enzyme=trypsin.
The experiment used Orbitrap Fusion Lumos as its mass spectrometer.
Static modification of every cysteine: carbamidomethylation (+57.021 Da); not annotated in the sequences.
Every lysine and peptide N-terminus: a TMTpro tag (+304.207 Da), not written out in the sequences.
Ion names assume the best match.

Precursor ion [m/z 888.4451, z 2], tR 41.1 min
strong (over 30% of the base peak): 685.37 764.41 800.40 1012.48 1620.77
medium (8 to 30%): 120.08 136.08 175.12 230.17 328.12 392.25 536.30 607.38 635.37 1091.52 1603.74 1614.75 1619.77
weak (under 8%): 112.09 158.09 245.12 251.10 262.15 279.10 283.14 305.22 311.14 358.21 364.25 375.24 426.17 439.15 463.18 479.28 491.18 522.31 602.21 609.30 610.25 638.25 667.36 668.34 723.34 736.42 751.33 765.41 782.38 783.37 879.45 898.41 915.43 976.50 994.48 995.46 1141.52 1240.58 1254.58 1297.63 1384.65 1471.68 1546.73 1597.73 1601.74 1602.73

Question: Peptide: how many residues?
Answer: The peptide has 13 residues.

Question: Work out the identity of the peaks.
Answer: 175.12 y1; 262.15 y2; 375.24 y3; 522.31 y4; 685.37 y5; 800.40 y6; 915.43 y7; 1012.48 y8; 1141.52 y9; 1240.58 y10; 1384.65 y12; 392.25 b1; 479.28 b2; 536.30 b3; 635.37 b4; 764.41 b5; 976.50 b7; 1091.52 b8; 1254.58 b9; 158.09 y1-NH3; 245.12 y2-NH3; 358.21 y3-NH3; 667.36 y5-H2O; 668.34 y5-NH3; 782.38 y6-H2O; 783.37 y6-NH3; 898.41 y7-NH3; 994.48 y8-H2O; 995.46 y8-NH3; 364.25 a1; 607.38 a4; 736.42 a5; 879.45 p-H2O^2; 251.10 internal-DY-CO; 279.10 internal-DY; 283.14 internal-YF-CO; 311.14 internal-YF; 328.12 internal-PDD; 426.17 internal-DYF; 491.18 internal-PDDY; 638.25 internal-PDDYF; 751.33 internal-PDDYFL; 112.09 immonium R-NH3; 120.08 immonium F; 136.08 immonium Y; 305.22 cleaved tag

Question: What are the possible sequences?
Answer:
1. SSGVEPDDYFLSR | very strong, 99%

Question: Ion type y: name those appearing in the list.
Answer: y1, y2, y3, y4, y5, y6, y7, y8, y9, y10 and y12.

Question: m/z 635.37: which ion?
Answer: The signal at m/z 635.37 corresponds to b4, namely the first 4 residues (SSGV), charge 1+.

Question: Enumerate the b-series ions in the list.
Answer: b1, b2, b3, b4, b5, b7, b8 and b9.